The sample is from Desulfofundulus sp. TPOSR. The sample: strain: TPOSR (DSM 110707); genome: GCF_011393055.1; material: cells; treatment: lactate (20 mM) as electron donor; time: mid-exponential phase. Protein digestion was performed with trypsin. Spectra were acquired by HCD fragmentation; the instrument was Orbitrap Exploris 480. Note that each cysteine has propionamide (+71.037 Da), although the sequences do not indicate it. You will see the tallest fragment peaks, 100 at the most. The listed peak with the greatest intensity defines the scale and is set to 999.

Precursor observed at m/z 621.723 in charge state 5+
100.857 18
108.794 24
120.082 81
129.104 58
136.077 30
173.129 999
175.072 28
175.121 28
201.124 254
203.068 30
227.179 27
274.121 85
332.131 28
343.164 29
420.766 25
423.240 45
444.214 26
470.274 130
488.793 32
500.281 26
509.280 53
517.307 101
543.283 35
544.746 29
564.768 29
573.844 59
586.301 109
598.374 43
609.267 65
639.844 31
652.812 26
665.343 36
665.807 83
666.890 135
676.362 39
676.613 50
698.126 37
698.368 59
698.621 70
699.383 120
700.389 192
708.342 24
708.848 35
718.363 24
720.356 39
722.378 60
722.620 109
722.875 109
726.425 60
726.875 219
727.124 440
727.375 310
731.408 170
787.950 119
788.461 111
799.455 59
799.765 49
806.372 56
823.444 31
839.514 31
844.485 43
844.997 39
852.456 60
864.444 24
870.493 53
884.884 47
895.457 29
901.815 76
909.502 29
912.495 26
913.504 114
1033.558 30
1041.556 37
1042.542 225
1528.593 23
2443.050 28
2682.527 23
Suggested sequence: SIDSFSAHADKEELLEWLGHLQKPPTR
Match confidence: 99%
Mods: none
Share of listed intensity explained: 39%
Bond coverage: 16 of 26
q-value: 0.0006
Protein: Metallo-beta-lactamase family protein (SAMN02745219_00658, A0A1M6CFG6)
Measured neutral mass: 3103.579 Da
Residues whose order the peaks leave open: S1-I2, D3-F5, H8-E13, P24-T26
Peak labels: 120.082 = immonium F, 173.129 = a2, 175.121 = y1, 201.124 = b2, 444.214 = internal-ADKE, 470.274 = y4, 488.793 = y8^2, 517.307 = y9^2, 573.844 = y10^2, 598.374 = y5, 666.890 = y11^2, 726.425 = y6, 731.408 = y12^2, 787.950 = y13^2, 799.765 = y20^3, 823.444 = y21^3, 839.514 = y7, 844.485 = y14^2, 852.456 = y22^3